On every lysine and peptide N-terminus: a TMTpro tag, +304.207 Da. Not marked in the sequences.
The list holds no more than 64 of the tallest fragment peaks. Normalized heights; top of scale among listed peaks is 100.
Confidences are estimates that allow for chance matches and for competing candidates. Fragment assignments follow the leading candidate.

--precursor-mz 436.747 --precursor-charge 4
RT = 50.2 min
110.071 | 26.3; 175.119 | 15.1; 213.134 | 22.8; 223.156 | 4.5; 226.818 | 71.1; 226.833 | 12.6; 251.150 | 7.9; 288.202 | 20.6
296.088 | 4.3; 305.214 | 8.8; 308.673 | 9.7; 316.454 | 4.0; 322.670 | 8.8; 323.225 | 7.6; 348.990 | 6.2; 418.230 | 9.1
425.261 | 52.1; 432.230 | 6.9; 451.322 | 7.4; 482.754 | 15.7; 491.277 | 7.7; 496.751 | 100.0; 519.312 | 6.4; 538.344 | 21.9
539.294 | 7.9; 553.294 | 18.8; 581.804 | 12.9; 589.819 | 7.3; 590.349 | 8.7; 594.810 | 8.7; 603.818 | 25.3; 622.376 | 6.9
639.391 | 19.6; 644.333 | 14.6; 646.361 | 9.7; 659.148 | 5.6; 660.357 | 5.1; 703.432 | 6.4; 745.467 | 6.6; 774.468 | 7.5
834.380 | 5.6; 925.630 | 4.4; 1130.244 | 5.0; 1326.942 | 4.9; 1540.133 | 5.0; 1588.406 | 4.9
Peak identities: 110.07 imm(H); 175.12 y1+; 213.13 y3++; 223.16 int. LH-CO; 251.15 int. LH; 288.20 y2+; 305.21 cleaved tag; 425.26 y3+; 432.23 b5++; 496.75 b6++; 538.34 y4+; 553.29 b7++; 594.81 b8-H2O++; 603.82 b8++; 639.39 y5+; 660.36 b9++
Peptide matches: {"EDRGTEITLHLR": "near certain"}
Modifications: only the fixed ones
Calculated monoisotopic mass: 1742.9600 Da
Share of listed intensity explained: 55%
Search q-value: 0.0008

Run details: Protease for the digest: trypsin. Measurements were performed with Orbitrap Fusion Lumos as the instrument.